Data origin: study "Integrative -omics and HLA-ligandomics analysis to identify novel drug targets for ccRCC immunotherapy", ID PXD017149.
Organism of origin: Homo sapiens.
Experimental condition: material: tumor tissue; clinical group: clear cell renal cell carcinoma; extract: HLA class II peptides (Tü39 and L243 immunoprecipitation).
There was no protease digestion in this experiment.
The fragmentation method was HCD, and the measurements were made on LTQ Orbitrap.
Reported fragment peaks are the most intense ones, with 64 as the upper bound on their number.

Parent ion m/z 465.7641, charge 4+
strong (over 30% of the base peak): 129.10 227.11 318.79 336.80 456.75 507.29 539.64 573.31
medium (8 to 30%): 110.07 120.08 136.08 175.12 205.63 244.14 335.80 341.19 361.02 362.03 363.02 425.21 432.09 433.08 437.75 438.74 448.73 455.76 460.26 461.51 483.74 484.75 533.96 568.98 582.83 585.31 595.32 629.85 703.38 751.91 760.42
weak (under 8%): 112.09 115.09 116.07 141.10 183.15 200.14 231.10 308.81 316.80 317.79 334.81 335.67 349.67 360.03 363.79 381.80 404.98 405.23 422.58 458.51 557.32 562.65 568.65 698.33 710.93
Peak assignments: 112.09 R-NH3 immonium | 120.08 F immonium | 136.08 Y immonium | 175.12 y1 | 227.11 b2-NH3 | 244.14 b2 | 341.19 b3 | 404.98 y14(4+) | 405.23 y14(4+) M+1 | 422.58 b11(3+) | 425.21 y3 | 460.26 y8(2+) | 461.51 parent-NH3(4+) | 507.29 y13(3+) | 539.64 y14(3+) | 557.32 a5 | 562.65 b15(3+) | 573.31 y10-NH3(2+) | 585.31 b5 | 595.32 y5 | 629.85 y11-NH3(2+) | 703.38 y12-NH3(2+) | 751.91 y13-NH3(2+) | 760.42 y13(2+)
Likeliest peptide: SRPPFLSRPARGLYSR
Probability: 0.90
Modified residues: none | Elemental formula: C83H134N28O21 | Calculated monoisotopic mass: 1859.0278 Da | Bond coverage: 7 of 15 | Protein match: Serine/threonine-protein kinase N1 (PKN1, Q16512) | Location: 356-371 | Taxon: Homo sapiens | Measured neutral mass: 1859.027 Da | Order taken from the database: S1-R2, P4-F5, L6-R8, P9-R11, G12-L13, Y14-S15